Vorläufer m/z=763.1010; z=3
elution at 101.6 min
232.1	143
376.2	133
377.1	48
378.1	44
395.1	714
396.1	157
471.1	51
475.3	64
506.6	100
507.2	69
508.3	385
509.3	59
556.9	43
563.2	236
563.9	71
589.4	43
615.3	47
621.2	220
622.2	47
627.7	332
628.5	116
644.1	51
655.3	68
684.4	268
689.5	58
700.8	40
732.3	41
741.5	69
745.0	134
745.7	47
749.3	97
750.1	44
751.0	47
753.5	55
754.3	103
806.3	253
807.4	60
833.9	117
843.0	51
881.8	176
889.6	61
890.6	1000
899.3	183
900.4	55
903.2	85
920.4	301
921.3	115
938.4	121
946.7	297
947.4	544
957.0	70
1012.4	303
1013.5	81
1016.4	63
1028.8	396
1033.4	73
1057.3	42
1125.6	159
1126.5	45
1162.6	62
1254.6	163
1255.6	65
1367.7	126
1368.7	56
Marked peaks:
m/z 232.1: y2+ +GR
m/z 395.1: y3+ +Y
m/z 508.3: y4+ +L
m/z 621.2: y5+ +I
m/z 749.3: y6+ +Q
m/z 806.3: y7+ +G
m/z 920.4: y8+ +N
m/z 1033.4: y9+ +I
m/z 1162.6: y10+ +E
m/z 471.1: b2+ +(tmt)-LQ
m/z 655.3: b4+ +IA
m/z 899.3: b6+ +DE
m/z 1012.4: b7+ +L
m/z 1125.6: b8+ +L
m/z 563.2: b8++
m/z 1254.6: b9+ +E
m/z 627.7: b9++
m/z 1367.7: b10+ +I
m/z 684.4: b10++
m/z 741.5: b11++ +N
m/z 833.9: b13++ +GQ
m/z 890.6: b14++ +I
m/z 947.4: b15++ +L
m/z 1028.8: b16++ +Y
m/z 396.1: y3+ M+1
m/z 509.3: y4+ M+1
m/z 622.2: y5+ M+1
m/z 750.1: y6+ M+1
m/z 807.4: y7+ M+1
m/z 900.4: b6+ M+1
m/z 921.3: y8+ M+1
m/z 1013.5: b7+ M+1
m/z 1126.5: b8+ M+1
m/z 1255.6: b9+ M+1
m/z 1368.7: b10+ M+1
Suggested sequence: (tmt)-LQIADELLEINGQILYGR (99%)
Modifications: a TMT 6/10/11-plex tag on the N-terminus; Molecular formula: C100[13C]4H172N25[15N]O31; Calculated mass: 2286.2786 Da; Precursor mass error: +1.1 ppm; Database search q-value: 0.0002; Protein match: Multiple PDZ domain protein (MPDZ, O75970); Position in protein: 1392-1409; Taxon: Homo sapiens

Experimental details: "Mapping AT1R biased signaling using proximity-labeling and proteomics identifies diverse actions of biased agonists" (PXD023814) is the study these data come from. The analysed material came from Homo sapiens. Recorded for this sample: material: cells (streptavidin-enriched proximity-labeled proteins); genotype: doxycycline-inducible AT1R-APEX overexpression; extract: biotin-streptavidin enrichment; method: TMT multiplexed labeling, Orbitrap. Protease for the digest: trypsin. Spectra were acquired by CID fragmentation. Fragment tolerance: 0.5 m/z.